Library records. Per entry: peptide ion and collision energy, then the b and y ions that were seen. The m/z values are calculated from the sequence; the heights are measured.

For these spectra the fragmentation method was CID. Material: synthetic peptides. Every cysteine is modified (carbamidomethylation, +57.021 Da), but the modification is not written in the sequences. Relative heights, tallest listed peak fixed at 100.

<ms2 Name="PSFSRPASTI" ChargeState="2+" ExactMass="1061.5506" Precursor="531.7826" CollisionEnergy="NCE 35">
<masses>185.092 233.150 288.150 320.182 332.160 372.195 391.219 415.711 419.193 439.740 466.235 483.256 488.271 575.294 644.373 731.405 743.383 830.416 878.473 931.463 965.505</masses>
<heights>24 14 2 4 6 9 4 16 6 6 78 2 58 67 18 53 23 25 100 19 55</heights>
<annotation>"b2" "y2" "b5²⁺" "y3" "b3" "b7²⁺" "y4" "b8²⁺" "b4" "y8²⁺" "b9²⁺" "y9²⁺" "y5" "b5" "y6" "y7" "b7" "b8" "y8" "b9" "y9"</annotation>
</ms2>

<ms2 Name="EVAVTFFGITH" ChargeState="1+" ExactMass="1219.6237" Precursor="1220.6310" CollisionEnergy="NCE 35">
<masses>370.208 399.224 427.230 500.271 574.298 647.340 721.367 794.408 822.414 851.430 921.483 964.514 992.520 1065.562 1091.588</masses>
<heights>1 6 41 6 91 38 41 47 91 59 41 100 60 88 26</heights>
<annotation>"y3" "b4" "y4" "b5" "y5" "b6" "y6" "b7" "y7" "b8" "y8" "b9" "y9" "b10" "y10"</annotation>
</ms2>

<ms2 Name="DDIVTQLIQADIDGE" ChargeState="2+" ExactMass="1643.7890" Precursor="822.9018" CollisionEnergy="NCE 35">
<masses>320.109 344.145 433.193 443.214 544.261 548.220 619.257 672.320 747.316 785.404 860.400 898.488 973.484 1026.547 1097.584 1101.542 1202.590 1212.611 1301.658 1325.695 1497.743</masses>
<heights>16 11 13 25 7 23 29 16 100 58 39 91 37 24 29 14 38 13 8 28 2</heights>
<annotation>"y3" "b3" "y4" "b4" "b5" "y5" "y6" "b6" "y7" "b7" "y8" "b8" "y9" "b9" "b10" "y10" "y11" "b11" "y12" "b12" "b14"</annotation>
</ms2>

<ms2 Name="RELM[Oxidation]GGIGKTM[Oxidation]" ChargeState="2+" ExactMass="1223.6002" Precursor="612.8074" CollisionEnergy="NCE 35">
<masses>267.101 286.151 330.660 395.196 399.235 452.217 479.761 530.284 546.270 565.301 622.323 660.313 679.344 773.397 826.380 830.419 939.464 958.514 1059.562 1068.506</masses>
<heights>45 5 2 10 6 27 6 80 16 5 3 9 7 62 3 38 3 100 6 2</heights>
<annotation>"y2" "b2" "b6²⁺" "y3" "b3" "y4" "b9²⁺" "b10²⁺" "b4" "y5" "y6" "b6" "y7" "b7" "y8" "b8" "y9" "b9" "b10" "y10"</annotation>
</ms2>

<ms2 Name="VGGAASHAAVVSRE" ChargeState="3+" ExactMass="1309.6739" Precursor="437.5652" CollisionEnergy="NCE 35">
<masses>148.060 157.097 214.119 245.635 285.156 290.646 295.169 304.162 326.164 330.687 356.193 361.683 366.206 391.194 411.217 460.751 478.251 490.262 504.267 513.770 549.289 577.799 580.284 582.318 589.330 606.310 660.367 722.358 731.405 821.426</masses>
<heights>2 8 3 3 4 2 2 1 3 2 2 8 2 10 13 3 9 18 3 30 6 78 2 5 9 100 6 7 3 3</heights>
<annotation>"y1" "b2" "b3" "y4²⁺" "b4" "b7²⁺" "y5²⁺" "y2" "b8²⁺" "y6²⁺" "b5" "b9²⁺" "y7²⁺" "y3" "b10²⁺" "b11²⁺" "y9²⁺" "y4" "b12²⁺" "y10²⁺" "y11²⁺" "y12²⁺" "b7" "b13²⁺" "y5" "y13²⁺" "y6" "b9" "y7" "b10"</annotation>
</ms2>

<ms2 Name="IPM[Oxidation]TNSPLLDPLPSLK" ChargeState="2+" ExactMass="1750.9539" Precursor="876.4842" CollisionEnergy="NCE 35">
<masses>347.229 444.282 459.227 557.366 573.270 654.419 660.302 769.445 771.416 819.942 882.529 983.523 995.614 1092.666 1098.550 1179.698 1195.603 1293.741 1308.687 1394.789 1541.824 1605.856</masses>
<heights>1 26 1 1 4 100 7 16 3 48 2 6 1 29 60 15 1 7 13 8 4 2</heights>
<annotation>"y3" "y4" "b4" "y5" "b5" "y6" "b6" "y7" "y14²⁺" "y15²⁺" "y8" "b9" "y9" "y10" "b10" "y11" "b11" "y12" "b12" "y13" "y14" "b15"</annotation>
</ms2>

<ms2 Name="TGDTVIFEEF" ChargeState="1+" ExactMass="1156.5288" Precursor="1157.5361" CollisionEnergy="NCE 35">
<masses>424.171 474.219 571.240 587.304 684.324 734.372 783.392 863.415 884.440 992.457 999.467</masses>
<heights>1 4 5 22 16 18 4 47 1 100 1</heights>
<annotation>"y3" "b5" "y4" "b6" "y5" "b7" "y6" "b8" "y7" "b9" "y8"</annotation>
</ms2>